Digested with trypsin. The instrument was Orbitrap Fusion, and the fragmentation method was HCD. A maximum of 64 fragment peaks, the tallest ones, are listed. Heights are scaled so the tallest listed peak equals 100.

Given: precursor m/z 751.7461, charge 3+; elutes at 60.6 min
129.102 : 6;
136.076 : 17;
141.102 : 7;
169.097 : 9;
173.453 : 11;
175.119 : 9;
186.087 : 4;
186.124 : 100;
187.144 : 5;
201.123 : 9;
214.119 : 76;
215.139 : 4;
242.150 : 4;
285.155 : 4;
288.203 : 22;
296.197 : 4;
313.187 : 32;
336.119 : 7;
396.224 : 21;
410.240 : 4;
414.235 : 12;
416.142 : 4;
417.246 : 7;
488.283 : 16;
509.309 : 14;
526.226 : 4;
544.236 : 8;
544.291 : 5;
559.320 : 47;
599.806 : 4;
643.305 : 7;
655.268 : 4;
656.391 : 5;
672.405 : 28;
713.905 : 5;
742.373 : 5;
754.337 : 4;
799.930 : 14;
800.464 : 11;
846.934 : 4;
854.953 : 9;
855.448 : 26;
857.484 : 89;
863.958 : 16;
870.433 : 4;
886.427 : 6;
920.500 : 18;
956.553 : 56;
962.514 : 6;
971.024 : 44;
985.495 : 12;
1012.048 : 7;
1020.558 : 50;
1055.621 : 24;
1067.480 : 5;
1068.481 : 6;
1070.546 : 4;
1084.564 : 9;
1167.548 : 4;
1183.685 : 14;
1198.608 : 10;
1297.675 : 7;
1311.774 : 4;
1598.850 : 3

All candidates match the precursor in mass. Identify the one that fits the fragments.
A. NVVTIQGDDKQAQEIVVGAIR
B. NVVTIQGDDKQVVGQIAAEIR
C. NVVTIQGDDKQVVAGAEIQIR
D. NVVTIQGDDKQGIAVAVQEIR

Answer: B
Matched fragment ions of the b and y series: 19 for A, 27 for B, 22 for C and 21 for D.

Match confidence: 0.99
Fragment assignments:
175.119 y1
186.087 int. QG
186.124 a2
187.144 int. TI-CO
201.123 int. VT
214.119 b2
215.139 int. TI
242.150 int. IQ
285.155 int. VGQ
288.203 y2
313.187 b3
396.224 b4-H2O
414.235 b4
416.142 int. QGDD
417.246 y3
488.283 y4
509.309 b5-H2O
559.320 y5
599.806 b11²⁺
656.391 y12²⁺
672.405 y6
713.905 y13²⁺
799.930 y15²⁺
800.464 y7
854.953 y16-H2O²⁺
855.448 y16-NH3²⁺
857.484 y8
863.958 y16²⁺
920.500 y17²⁺
956.553 y9
962.514 y18-NH3²⁺
971.024 y18²⁺
1012.048 y19-NH3²⁺
1020.558 y19²⁺
1055.621 y10
1070.546 b10
1183.685 y11
1198.608 b11
1297.675 b12
1311.774 y12
1598.850 y15